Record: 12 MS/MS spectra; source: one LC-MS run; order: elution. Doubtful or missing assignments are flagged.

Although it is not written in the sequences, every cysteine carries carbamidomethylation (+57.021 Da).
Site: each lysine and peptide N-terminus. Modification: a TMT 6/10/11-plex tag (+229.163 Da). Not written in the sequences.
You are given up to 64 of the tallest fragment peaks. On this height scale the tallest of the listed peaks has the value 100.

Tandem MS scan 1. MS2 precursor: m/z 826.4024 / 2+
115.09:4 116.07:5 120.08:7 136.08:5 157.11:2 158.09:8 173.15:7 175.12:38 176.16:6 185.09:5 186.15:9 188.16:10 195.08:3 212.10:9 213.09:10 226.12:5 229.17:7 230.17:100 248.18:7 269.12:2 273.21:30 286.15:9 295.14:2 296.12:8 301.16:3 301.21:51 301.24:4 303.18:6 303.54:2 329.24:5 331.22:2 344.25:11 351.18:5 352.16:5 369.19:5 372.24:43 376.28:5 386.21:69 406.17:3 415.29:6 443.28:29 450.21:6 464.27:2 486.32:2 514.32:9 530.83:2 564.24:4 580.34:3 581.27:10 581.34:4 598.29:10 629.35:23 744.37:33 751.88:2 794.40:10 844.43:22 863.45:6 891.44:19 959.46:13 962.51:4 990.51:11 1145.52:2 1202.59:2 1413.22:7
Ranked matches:
- AAAADDFVPDM(ox)QR, 99%
Monoisotopic mass: 1650.7875 Da; Protein: plastoquinol--plastocyanin reductase (EHUX00137_LOCUS9424, A0A7S3RWH4); Species: Emiliania huxleyi; Observed mass: 1650.790 Da; Termini: one end was not made by the enzyme
Annotation:
115.09 4 n/a
116.07 5 n/a
120.08 7 Imm-F
136.08 5 n/a
157.11 2 y1-H2O+
158.09 8 y1-NH3+
173.15 7 n/a
175.12 38 y1+
176.16 6 n/a
185.09 5 int PD-CO
186.15 9 n/a
188.16 10 n/a
195.08 3 n/a
212.10 9 n/a
213.09 10 int PD
226.12 5 n/a
229.17 7 n/a
230.17 100 intact tag
248.18 7 n/a
269.12 2 n/a
273.21 30 a1+
286.15 9 y2-NH3+
295.14 2 n/a
296.12 8 n/a
301.16 3 n/a
301.21 51 b1+
301.24 4 n/a
303.18 6 y2+
303.54 2 n/a
329.24 5 n/a
331.22 2 n/a
344.25 11 a2+
351.18 5 n/a
352.16 5 n/a
369.19 5 n/a
372.24 43 b2+
376.28 5 n/a
386.21 69 y3-CH4SO+
406.17 3 n/a
415.29 6 a3+
443.28 29 b3+
450.21 6 y3+
464.27 2 n/a
486.32 2 a4+
514.32 9 b4+
530.83 2 n/a
564.24 4 n/a
580.34 3 n/a
581.27 10 n/a
581.34 4 n/a
598.29 10 y5-CH4SO+
629.35 23 b5+
744.37 33 b6+
751.88 2 n/a
794.40 10 precursor-CH4SO++
844.43 22 y7-CH4SO+
863.45 6 a7+
891.44 19 b7+
959.46 13 y8-CH4SO+
962.51 4 a8+
990.51 11 b8+
1145.52 2 y10-CH4SO+
1202.59 2 b10+
1413.22 7 n/a

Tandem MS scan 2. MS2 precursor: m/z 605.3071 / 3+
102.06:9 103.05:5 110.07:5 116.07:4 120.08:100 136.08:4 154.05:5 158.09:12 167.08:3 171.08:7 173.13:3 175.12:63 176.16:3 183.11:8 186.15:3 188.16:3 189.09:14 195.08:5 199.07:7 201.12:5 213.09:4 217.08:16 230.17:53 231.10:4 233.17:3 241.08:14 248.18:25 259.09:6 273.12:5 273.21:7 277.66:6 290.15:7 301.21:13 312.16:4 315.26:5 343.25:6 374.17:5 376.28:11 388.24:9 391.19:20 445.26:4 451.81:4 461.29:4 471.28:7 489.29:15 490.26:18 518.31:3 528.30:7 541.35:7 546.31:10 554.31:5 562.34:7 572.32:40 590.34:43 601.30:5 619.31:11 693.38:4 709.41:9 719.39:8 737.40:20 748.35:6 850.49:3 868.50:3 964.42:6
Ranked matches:
- ASTTFLSEEEVTDR, 99%
Monoisotopic mass: 1812.8944 Da; Protein: Acyl carrier protein (EMIHUDRAFT_437007, R1DI06); Species: Emiliania huxleyi; Observed mass: 1812.899 Da; Termini: one end was not made by the enzyme
Annotation:
102.06 9 Imm-E
103.05 5 n/a
110.07 5 n/a
116.07 4 n/a
120.08 100 Imm-F
136.08 4 n/a
154.05 5 n/a
158.09 12 y1-NH3+
167.08 3 n/a
171.08 7 int ST-H2O
173.13 3 int LS-CO
175.12 63 y1+
176.16 3 n/a
183.11 8 int LS-H2O
186.15 3 n/a
188.16 3 n/a
189.09 14 int ST
195.08 5 n/a
199.07 7 int SE-H2O
201.12 5 int LS
213.09 4 n/a
217.08 16 int SE
230.17 53 intact tag
231.10 4 int EE-CO
233.17 3 n/a
241.08 14 int EE-H2O
248.18 25 n/a
259.09 6 int EE
273.12 5 y2-NH3+
273.21 7 a1+
277.66 6 n/a
290.15 7 y2+
301.21 13 b1+
312.16 4 n/a
315.26 5 n/a
343.25 6 n/a
374.17 5 y3-NH3+
376.28 11 n/a
388.24 9 b2+
391.19 20 y3+
445.26 4 n/a
451.81 4 n/a
461.29 4 a3+
471.28 7 b3-H2O+
489.29 15 b3+
490.26 18 y4+
518.31 3 n/a
528.30 7 n/a
541.35 7 n/a
546.31 10 n/a
554.31 5 n/a
562.34 7 a4+
572.32 40 b4-H2O+
590.34 43 b4+
601.30 5 y5-H2O+
619.31 11 y5+
693.38 4 n/a
709.41 9 a5+
719.39 8 b5-H2O+
737.40 20 b5+
748.35 6 y6+
850.49 3 b6+
868.50 3 n/a
964.42 6 y8+

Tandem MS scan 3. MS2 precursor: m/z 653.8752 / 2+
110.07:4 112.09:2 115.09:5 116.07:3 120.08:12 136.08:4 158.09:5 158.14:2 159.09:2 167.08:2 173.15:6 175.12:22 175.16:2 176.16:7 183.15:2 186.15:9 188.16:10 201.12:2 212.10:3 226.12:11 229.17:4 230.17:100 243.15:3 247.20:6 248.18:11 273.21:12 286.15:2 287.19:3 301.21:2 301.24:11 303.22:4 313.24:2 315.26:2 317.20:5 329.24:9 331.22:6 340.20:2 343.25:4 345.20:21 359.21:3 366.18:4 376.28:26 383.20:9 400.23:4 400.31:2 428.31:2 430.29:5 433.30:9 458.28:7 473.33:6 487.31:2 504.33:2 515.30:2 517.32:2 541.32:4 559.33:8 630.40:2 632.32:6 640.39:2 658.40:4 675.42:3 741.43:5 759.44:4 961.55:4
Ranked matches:
- DITVTFPQR selected as M+1, 99%
Monoisotopic mass: 1304.7291 Da; Observed mass: 1305.736 Da (M+1 peak)
Annotation:
110.07 4 n/a
112.09 2 Imm-R-NH3
115.09 5 n/a
116.07 3 n/a
120.08 12 Imm-F
136.08 4 n/a
158.09 5 y1-NH3+
158.14 2 n/a
159.09 2 n/a
167.08 2 n/a
173.15 6 n/a
175.12 22 y1+
175.16 2 n/a
176.16 7 n/a
183.15 2 n/a
186.15 9 n/a
188.16 10 n/a
201.12 2 n/a
212.10 3 n/a
226.12 11 n/a
229.17 4 n/a
230.17 100 intact tag
243.15 3 n/a
247.20 6 n/a
248.18 11 n/a
273.21 12 n/a
286.15 2 y2-NH3+
287.19 3 n/a
301.21 2 n/a
301.24 11 n/a
303.22 4 n/a
313.24 2 n/a
315.26 2 n/a
317.20 5 a1+
329.24 9 n/a
331.22 6 n/a
340.20 2 n/a
343.25 4 n/a
345.20 21 b1+
359.21 3 n/a
366.18 4 n/a
376.28 26 n/a
383.20 9 y3-NH3+
400.23 4 y3+
400.31 2 n/a
428.31 2 n/a
430.29 5 a2+
433.30 9 n/a
458.28 7 b2+
473.33 6 n/a
487.31 2 n/a
504.33 2 n/a
515.30 2 n/a
517.32 2 n/a
541.32 4 b3-H2O+
559.33 8 b3+
630.40 2 a4+
632.32 6 n/a
640.39 2 b4-H2O+
658.40 4 b4+
675.42 3 n/a
741.43 5 b5-H2O+
759.44 4 b5+
961.55 4 y8+

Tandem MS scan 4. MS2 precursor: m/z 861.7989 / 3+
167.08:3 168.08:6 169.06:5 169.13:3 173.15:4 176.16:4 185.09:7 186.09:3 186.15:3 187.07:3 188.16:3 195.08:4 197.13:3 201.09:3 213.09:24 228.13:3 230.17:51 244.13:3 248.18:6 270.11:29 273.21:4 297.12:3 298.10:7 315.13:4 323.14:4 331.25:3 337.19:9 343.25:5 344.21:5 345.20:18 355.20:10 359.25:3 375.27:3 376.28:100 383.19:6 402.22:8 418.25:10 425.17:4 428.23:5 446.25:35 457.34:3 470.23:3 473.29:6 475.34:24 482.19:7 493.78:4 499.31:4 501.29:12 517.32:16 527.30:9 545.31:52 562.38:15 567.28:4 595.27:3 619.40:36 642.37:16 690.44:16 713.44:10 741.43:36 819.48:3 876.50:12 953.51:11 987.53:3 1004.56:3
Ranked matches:
- DTVPVPDPDGLSGVQGEAGSVK selected as M+1, 99%
Monoisotopic mass: 2581.3641 Da; Observed mass: 2582.375 Da (M+1 peak)
Annotation:
167.08 3 n/a
168.08 6 n/a
169.06 5 int GE-H2O
169.13 3 int VP-CO
173.15 4 n/a
176.16 4 n/a
185.09 7 int PD-CO
186.09 3 int QG
186.15 3 n/a
187.07 3 int GE
188.16 3 n/a
195.08 4 n/a
197.13 3 int VP
201.09 3 int EA
213.09 24 int PD
228.13 3 int VQ
230.17 51 intact tag
244.13 3 int SGV
248.18 6 n/a
270.11 29 int PDG
273.21 4 n/a
297.12 3 int QGE-H2O
298.10 7 n/a
315.13 4 int QGE
323.14 4 n/a
331.25 3 n/a
337.19 9 n/a
343.25 5 n/a
344.21 5 n/a
345.20 18 b1+
355.20 10 n/a
359.25 3 y1-NH3+
375.27 3 n/a
376.28 100 y1+
383.19 6 int PDGL
402.22 8 n/a
418.25 10 a2+
425.17 4 int PDPD
428.23 5 b2-H2O+
446.25 35 b2+
457.34 3 n/a
470.23 3 int PDGLS
473.29 6 n/a
475.34 24 y2+
482.19 7 int PDPDG
493.78 4 y8-H2O++
499.31 4 n/a
501.29 12 n/a
517.32 16 a3+
527.30 9 b3-H2O+
545.31 52 b3+
562.38 15 y3+
567.28 4 n/a
595.27 3 int PDPDGL
619.40 36 y4+
642.37 16 b4+
690.44 16 y5+
713.44 10 a5+
741.43 36 b5+
819.48 3 y6+
876.50 12 y7+
953.51 11 b7+
987.53 3 y8-NH3+
1004.56 3 y8+

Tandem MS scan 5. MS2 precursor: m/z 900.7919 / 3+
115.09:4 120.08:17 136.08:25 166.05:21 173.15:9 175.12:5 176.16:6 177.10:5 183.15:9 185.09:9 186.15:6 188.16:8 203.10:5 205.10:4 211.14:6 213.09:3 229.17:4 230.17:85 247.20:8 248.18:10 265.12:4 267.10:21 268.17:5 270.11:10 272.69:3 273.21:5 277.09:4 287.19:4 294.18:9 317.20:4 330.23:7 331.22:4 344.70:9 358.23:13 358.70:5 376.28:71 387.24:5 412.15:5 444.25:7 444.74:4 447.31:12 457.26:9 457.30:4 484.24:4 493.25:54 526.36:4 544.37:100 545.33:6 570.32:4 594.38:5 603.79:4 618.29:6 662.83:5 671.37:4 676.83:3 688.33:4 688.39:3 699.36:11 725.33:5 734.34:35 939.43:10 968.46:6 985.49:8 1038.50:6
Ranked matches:
- GSGREPGDYGFDPLGFASDPAK selected as M+2, 90%
Monoisotopic mass: 2697.3440 Da; Observed mass: 2699.354 Da (M+2 peak)
Annotation:
115.09 4 n/a
120.08 17 Imm-F
136.08 25 Imm-Y
166.05 21 n/a
173.15 9 n/a
175.12 5 n/a
176.16 6 n/a
177.10 5 int GF-CO
183.15 9 int PL-CO
185.09 9 int DP-CO
186.15 6 n/a
188.16 8 n/a
203.10 5 n/a
205.10 4 int GF
211.14 6 int PL
213.09 3 int DP
229.17 4 n/a
230.17 85 intact tag
247.20 8 n/a
248.18 10 n/a
265.12 4 n/a
267.10 21 n/a
268.17 5 int PLG
270.11 10 int PGD
272.69 3 y3++
273.21 5 n/a
277.09 4 n/a
287.19 4 b1+
294.18 9 b4++
317.20 4 n/a
330.23 7 n/a
331.22 4 n/a
344.70 9 n/a
358.23 13 n/a
358.70 5 b5++
376.28 71 y1+
387.24 5 n/a
412.15 5 n/a
444.25 7 n/a
444.74 4 n/a
447.31 12 y2+
457.26 9 n/a
457.30 4 n/a
484.24 4 b8-H2O++
493.25 54 b8++
526.36 4 y3-H2O+
544.37 100 y3+
545.33 6 n/a
570.32 4 b4-NH3+
594.38 5 n/a
603.79 4 n/a
618.29 6 n/a
662.83 5 n/a
671.37 4 n/a
676.83 3 b11++
688.33 4 n/a
688.39 3 n/a
699.36 11 b5-NH3+
725.33 5 b12-H2O++
734.34 35 b12++
939.43 10 n/a
968.46 6 b8-NH3+
985.49 8 b8+
1038.50 6 n/a

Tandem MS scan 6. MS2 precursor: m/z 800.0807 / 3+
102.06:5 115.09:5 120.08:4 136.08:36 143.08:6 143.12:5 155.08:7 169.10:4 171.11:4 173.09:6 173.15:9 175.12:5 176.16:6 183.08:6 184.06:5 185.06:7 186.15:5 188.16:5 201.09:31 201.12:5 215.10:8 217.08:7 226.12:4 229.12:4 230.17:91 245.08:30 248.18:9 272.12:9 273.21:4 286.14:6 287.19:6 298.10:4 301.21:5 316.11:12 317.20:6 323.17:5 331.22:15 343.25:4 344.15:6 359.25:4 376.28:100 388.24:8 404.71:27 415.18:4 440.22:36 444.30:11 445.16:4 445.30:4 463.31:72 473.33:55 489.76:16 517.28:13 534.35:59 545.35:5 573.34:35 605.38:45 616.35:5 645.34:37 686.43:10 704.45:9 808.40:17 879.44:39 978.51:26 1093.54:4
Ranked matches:
- SAEQYAVDEAEAAEVAASK selected as M+1, 99%
Monoisotopic mass: 2396.2113 Da; Protein: Uncharacterized protein (EMIHUDRAFT_447695, R1EIN3); Species: Emiliania huxleyi; Observed mass: 2397.220 Da (M+1 peak)
Annotation:
102.06 5 Imm-E
115.09 5 int AA-CO
120.08 4 n/a
136.08 36 Imm-Y
143.08 6 int AA
143.12 5 int AV-CO
155.08 7 n/a
169.10 4 n/a
171.11 4 int AV
173.09 6 int AE-CO
173.15 9 n/a
175.12 5 n/a
176.16 6 n/a
183.08 6 int AE-H2O
184.06 5 n/a
185.06 7 n/a
186.15 5 n/a
188.16 5 n/a
201.09 31 int AE
201.12 5 int EV-CO
215.10 8 int VD
217.08 7 int DE-CO
226.12 4 n/a
229.12 4 int EV
230.17 91 intact tag
245.08 30 int DE
248.18 9 n/a
272.12 9 int AEA
273.21 4 n/a
286.14 6 int AVD
287.19 6 n/a
298.10 4 int DEA-H2O
301.21 5 n/a
316.11 12 int DEA
317.20 6 b1+
323.17 5 n/a
331.22 15 n/a
343.25 4 n/a
344.15 6 int VDE
359.25 4 y1-NH3+
376.28 100 y1+
388.24 8 b2+
404.71 27 n/a
415.18 4 int AVDE
440.22 36 n/a
444.30 11 n/a
445.16 4 int DEAE
445.30 4 y2-H2O+
463.31 72 y2+
473.33 55 n/a
489.76 16 n/a
517.28 13 b3+
534.35 59 y3+
545.35 5 n/a
573.34 35 n/a
605.38 45 y4+
616.35 5 n/a
645.34 37 b4+
686.43 10 n/a
704.45 9 y5+
808.40 17 b5+
879.44 39 b6+
978.51 26 b7+
1093.54 4 b8+

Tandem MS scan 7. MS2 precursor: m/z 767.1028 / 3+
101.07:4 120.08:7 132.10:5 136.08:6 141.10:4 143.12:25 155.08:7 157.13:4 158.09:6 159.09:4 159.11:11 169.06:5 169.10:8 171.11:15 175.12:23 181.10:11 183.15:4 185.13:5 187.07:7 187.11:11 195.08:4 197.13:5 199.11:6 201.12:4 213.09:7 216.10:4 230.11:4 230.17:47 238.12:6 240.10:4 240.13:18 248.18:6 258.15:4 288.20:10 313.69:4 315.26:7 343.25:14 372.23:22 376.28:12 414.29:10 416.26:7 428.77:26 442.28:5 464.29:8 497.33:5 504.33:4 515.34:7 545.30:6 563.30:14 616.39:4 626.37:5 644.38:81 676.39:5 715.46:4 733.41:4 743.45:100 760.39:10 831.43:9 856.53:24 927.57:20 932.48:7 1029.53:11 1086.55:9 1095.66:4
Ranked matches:
- IATEVIAVSVGPTASQEQLR selected as M+1, 99%
Monoisotopic mass: 2297.2794 Da; Protein: Electron transfer flavoprotein alpha/beta-subunit N-terminal domain-containing protein (EHUX00137_LOCUS6474, A0A7S3W3V7); Species: Emiliania huxleyi; Observed mass: 2298.287 Da (M+1 peak)
Annotation:
101.07 4 Imm-Q
120.08 7 n/a
132.10 5 n/a
136.08 6 n/a
141.10 4 n/a
143.12 25 int AV-CO
155.08 7 int GP
157.13 4 int IA-CO
158.09 6 y1-NH3+
159.09 4 n/a
159.11 11 int VS-CO
169.06 5 n/a
169.10 8 int VS-H2O
171.11 15 int AV
175.12 23 y1+
181.10 11 int PT-H2O
183.15 4 n/a
185.13 5 int IA
187.07 7 n/a
187.11 11 int VS
195.08 4 n/a
197.13 5 n/a
199.11 6 int PT
201.12 4 n/a
213.09 7 n/a
216.10 4 int SQ
230.11 4 n/a
230.17 47 intact tag
238.12 6 n/a
240.10 4 n/a
240.13 18 int AVS-H2O
248.18 6 n/a
258.15 4 int AVS
288.20 10 y2+
313.69 4 n/a
315.26 7 a1+
343.25 14 b1+
372.23 22 n/a
376.28 12 n/a
414.29 10 b2+
416.26 7 y3+
428.77 26 n/a
442.28 5 n/a
464.29 8 n/a
497.33 5 b3-H2O+
504.33 4 n/a
515.34 7 b3+
545.30 6 y4+
563.30 14 n/a
616.39 4 a4+
626.37 5 b4-H2O+
644.38 81 b4+
676.39 5 n/a
715.46 4 a5+
733.41 4 n/a
743.45 100 b5+
760.39 10 y6+
831.43 9 y7+
856.53 24 b6+
927.57 20 b7+
932.48 7 y8+
1029.53 11 y9+
1086.55 9 y10+
1095.66 4 b9-H2O+

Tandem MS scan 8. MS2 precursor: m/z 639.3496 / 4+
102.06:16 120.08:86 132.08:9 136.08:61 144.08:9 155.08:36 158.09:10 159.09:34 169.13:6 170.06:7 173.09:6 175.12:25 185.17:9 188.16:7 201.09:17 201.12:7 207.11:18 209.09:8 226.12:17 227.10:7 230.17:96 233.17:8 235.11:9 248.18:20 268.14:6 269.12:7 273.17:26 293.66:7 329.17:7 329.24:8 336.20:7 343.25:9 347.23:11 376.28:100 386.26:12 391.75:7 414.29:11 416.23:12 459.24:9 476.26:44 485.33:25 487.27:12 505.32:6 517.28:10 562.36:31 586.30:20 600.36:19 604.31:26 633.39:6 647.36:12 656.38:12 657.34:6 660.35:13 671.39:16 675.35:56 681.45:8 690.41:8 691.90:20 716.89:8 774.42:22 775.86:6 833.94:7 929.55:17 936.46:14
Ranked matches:
- GTESAVLSFIVQRPAYEPGFR selected as M+1, 98%
Monoisotopic mass: 2552.3590 Da; Protein: Multifunctional fusion protein (rbcS, Q4G3F3); Species: Emiliania huxleyi; Observed mass: 2553.369 Da (M+1 peak)
Annotation:
102.06 16 Imm-E
120.08 86 Imm-F
132.08 9 n/a
136.08 61 Imm-Y
144.08 9 n/a
155.08 36 n/a
158.09 10 y1-NH3+
159.09 34 n/a
169.13 6 n/a
170.06 7 n/a
173.09 6 n/a
175.12 25 y1+
185.17 9 n/a
188.16 7 n/a
201.09 17 n/a
201.12 7 n/a
207.11 18 n/a
209.09 8 n/a
226.12 17 n/a
227.10 7 n/a
230.17 96 intact tag
233.17 8 n/a
235.11 9 n/a
248.18 20 n/a
268.14 6 n/a
269.12 7 n/a
273.17 26 n/a
293.66 7 n/a
329.17 7 n/a
329.24 8 n/a
336.20 7 n/a
343.25 9 n/a
347.23 11 n/a
376.28 100 n/a
386.26 12 n/a
391.75 7 n/a
414.29 11 n/a
416.23 12 n/a
459.24 9 y4-NH3+
476.26 44 y4+
485.33 25 n/a
487.27 12 n/a
505.32 6 n/a
517.28 10 b3+
562.36 31 n/a
586.30 20 b4-H2O+
600.36 19 n/a
604.31 26 b4+
633.39 6 n/a
647.36 12 a5+
656.38 12 n/a
657.34 6 b5-H2O+
660.35 13 y11++
671.39 16 n/a
675.35 56 b5+
681.45 8 n/a
690.41 8 n/a
691.90 20 n/a
716.89 8 y12++
774.42 22 b6+
775.86 6 n/a
833.94 7 y14++
929.55 17 n/a
936.46 14 y8+

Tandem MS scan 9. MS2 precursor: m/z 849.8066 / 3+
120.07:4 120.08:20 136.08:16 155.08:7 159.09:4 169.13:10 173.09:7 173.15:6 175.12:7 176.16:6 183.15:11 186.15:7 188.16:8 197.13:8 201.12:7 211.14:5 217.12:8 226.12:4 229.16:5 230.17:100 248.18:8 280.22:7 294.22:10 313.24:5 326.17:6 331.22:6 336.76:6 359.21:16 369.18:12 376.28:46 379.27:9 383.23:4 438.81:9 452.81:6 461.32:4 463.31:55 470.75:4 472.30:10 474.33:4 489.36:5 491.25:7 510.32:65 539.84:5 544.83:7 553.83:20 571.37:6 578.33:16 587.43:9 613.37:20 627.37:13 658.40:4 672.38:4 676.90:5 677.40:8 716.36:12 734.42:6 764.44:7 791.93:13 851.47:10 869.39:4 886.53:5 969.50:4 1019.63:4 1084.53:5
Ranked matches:
- KIGFDSFVDDLSSVDSK selected as M+1, 99%
Monoisotopic mass: 2545.3884 Da; Observed mass: 2546.398 Da (M+1 peak)
Annotation:
120.07 4 n/a
120.08 20 Imm-F
136.08 16 n/a
155.08 7 n/a
159.09 4 n/a
169.13 10 n/a
173.09 7 n/a
173.15 6 n/a
175.12 7 n/a
176.16 6 n/a
183.15 11 n/a
186.15 7 n/a
188.16 8 n/a
197.13 8 n/a
201.12 7 int LS
211.14 5 n/a
217.12 8 n/a
226.12 4 n/a
229.16 5 n/a
230.17 100 intact tag
248.18 8 n/a
280.22 7 n/a
294.22 10 b1++
313.24 5 n/a
326.17 6 n/a
331.22 6 n/a
336.76 6 n/a
359.21 16 n/a
369.18 12 n/a
376.28 46 y1+
379.27 9 b3++
383.23 4 n/a
438.81 9 n/a
452.81 6 b4++
461.32 4 n/a
463.31 55 y2+
470.75 4 n/a
472.30 10 n/a
474.33 4 n/a
489.36 5 n/a
491.25 7 n/a
510.32 65 b5++
539.84 5 n/a
544.83 7 b6-H2O++
553.83 20 b6++
571.37 6 n/a
578.33 16 y3+
587.43 9 b1+
613.37 20 n/a
627.37 13 b7++
658.40 4 n/a
672.38 4 n/a
676.90 5 b8++
677.40 8 y4+
716.36 12 n/a
734.42 6 b9++
764.44 7 y5+
791.93 13 b10++
851.47 10 y6+
869.39 4 n/a
886.53 5 n/a
969.50 4 n/a
1019.63 4 b5+
1084.53 5 n/a

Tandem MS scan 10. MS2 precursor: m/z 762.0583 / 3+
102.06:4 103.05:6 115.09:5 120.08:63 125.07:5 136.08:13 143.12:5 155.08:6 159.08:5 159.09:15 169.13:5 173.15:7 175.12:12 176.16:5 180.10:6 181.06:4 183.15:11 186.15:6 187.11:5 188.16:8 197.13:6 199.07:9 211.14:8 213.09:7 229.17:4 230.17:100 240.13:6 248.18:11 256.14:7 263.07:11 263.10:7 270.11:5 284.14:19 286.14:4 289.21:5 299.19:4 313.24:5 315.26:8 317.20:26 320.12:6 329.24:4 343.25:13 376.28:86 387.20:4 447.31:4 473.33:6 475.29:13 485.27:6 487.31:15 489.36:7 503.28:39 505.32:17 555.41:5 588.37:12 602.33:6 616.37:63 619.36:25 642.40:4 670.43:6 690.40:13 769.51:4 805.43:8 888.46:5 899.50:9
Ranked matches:
- SWLPWFDGLM(ox)DANEK selected as M+1, 99%
Monoisotopic mass: 2282.1447 Da; Observed mass: 2283.153 Da (M+1 peak)
Annotation:
102.06 4 Imm-E
103.05 6 n/a
115.09 5 n/a
120.08 63 Imm-F
125.07 5 n/a
136.08 13 n/a
143.12 5 n/a
155.08 6 n/a
159.08 5 n/a
159.09 15 Imm-W
169.13 5 n/a
173.15 7 n/a
175.12 12 n/a
176.16 5 n/a
180.10 6 n/a
181.06 4 n/a
183.15 11 int LP-CO
186.15 6 n/a
187.11 5 n/a
188.16 8 n/a
197.13 6 n/a
199.07 9 n/a
211.14 8 int LP
213.09 7 n/a
229.17 4 n/a
230.17 100 intact tag
240.13 6 n/a
248.18 11 n/a
256.14 7 int PW-CO
263.07 11 int M(ox)D
263.10 7 int FD
270.11 5 n/a
284.14 19 int PW
286.14 4 int DGL
289.21 5 a1+
299.19 4 n/a
313.24 5 n/a
315.26 8 n/a
317.20 26 b1+
320.12 6 int FDG
329.24 4 n/a
343.25 13 n/a
376.28 86 y1+
387.20 4 n/a
447.31 4 n/a
473.33 6 n/a
475.29 13 a2+
485.27 6 b2-H2O+
487.31 15 y2-H2O+
489.36 7 n/a
503.28 39 b2+
505.32 17 y2+
555.41 5 n/a
588.37 12 a3+
602.33 6 y3-NH3+
616.37 63 b3+
619.36 25 y3+
642.40 4 n/a
670.43 6 n/a
690.40 13 y4+
769.51 4 n/a
805.43 8 y5+
888.46 5 y6-CH4SO+
899.50 9 b5+

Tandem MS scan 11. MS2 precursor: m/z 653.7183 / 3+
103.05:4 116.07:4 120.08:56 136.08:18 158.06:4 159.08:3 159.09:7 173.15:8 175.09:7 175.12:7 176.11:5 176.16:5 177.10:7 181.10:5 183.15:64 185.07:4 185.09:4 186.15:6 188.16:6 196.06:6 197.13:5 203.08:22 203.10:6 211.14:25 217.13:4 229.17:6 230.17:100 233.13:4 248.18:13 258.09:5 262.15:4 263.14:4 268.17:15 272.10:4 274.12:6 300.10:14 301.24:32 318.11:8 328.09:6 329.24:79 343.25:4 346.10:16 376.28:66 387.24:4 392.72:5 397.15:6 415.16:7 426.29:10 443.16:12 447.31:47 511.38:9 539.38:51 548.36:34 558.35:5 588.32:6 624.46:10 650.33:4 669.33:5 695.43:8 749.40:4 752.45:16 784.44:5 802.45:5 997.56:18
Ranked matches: not identified
Observed mass: 1958.133 Da

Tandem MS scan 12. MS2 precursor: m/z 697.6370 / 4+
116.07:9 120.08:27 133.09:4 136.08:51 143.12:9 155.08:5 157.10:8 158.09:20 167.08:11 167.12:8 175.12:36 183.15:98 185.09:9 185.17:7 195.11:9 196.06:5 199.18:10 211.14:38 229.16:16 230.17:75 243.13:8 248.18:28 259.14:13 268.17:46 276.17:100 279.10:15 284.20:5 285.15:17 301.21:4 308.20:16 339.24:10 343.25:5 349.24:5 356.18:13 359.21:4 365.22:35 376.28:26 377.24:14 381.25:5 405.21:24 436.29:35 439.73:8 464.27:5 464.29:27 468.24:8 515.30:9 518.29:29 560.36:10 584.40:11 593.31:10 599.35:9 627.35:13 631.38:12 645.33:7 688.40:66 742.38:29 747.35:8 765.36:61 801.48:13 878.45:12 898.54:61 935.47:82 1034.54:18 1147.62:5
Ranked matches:
- FSEGDIGVLPPLGVYDPLGLIETR selected as M+1, 50%
- FSEGDLGVLPPLGVYDPLGLIETR selected as M+1, 50%
I/L variants: identical fragment masses.
Observed mass: 2786.519 Da (M+1 peak)
Annotation (best match):
116.07 9 n/a
120.08 27 Imm-F
133.09 4 n/a
136.08 51 Imm-Y
143.12 9 n/a
155.08 5 n/a
157.10 8 int GV
158.09 20 y1-NH3+
167.08 11 n/a
167.12 8 int PP-CO
175.12 36 y1+
183.15 98 int LP-CO
185.09 9 n/a
185.17 7 n/a
195.11 9 int PP
196.06 5 n/a
199.18 10 n/a
211.14 38 int LP
229.16 16 n/a
230.17 75 intact tag
243.13 8 int IE
248.18 28 n/a
259.14 13 y2-NH3+
268.17 46 int PLG
276.17 100 y2+
279.10 15 int YD
284.20 5 int LGL
285.15 17 n/a
301.21 4 n/a
308.20 16 int LPP
339.24 10 n/a
343.25 5 n/a
349.24 5 a1+
356.18 13 n/a
359.21 4 n/a
365.22 35 int PPLG
376.28 26 n/a
377.24 14 b1+
381.25 5 int PLGL
405.21 24 y3+
436.29 35 n/a
439.73 8 n/a
464.27 5 b2+
464.29 27 int PPLGV
468.24 8 n/a
515.30 9 n/a
518.29 29 y4+
560.36 10 n/a
584.40 11 n/a
593.31 10 b3+
599.35 9 n/a
627.35 13 int PPLGVY
631.38 12 y5+
645.33 7 int PLGVYD
688.40 66 y6+
742.38 29 n/a
747.35 8 b5-H2O+
765.36 61 b5+
801.48 13 y7+
878.45 12 b6+
898.54 61 y8+
935.47 82 b7+
1034.54 18 b8+
1147.62 5 b9+

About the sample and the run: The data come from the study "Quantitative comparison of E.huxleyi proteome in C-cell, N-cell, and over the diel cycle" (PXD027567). Sample source (organism): Emiliania huxleyi. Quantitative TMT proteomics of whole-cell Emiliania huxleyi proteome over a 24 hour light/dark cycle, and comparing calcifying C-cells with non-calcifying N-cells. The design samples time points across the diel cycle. The proteins were cleaved with trypsin. Which instrument and fragmentation? Q Exactive HF and HCD.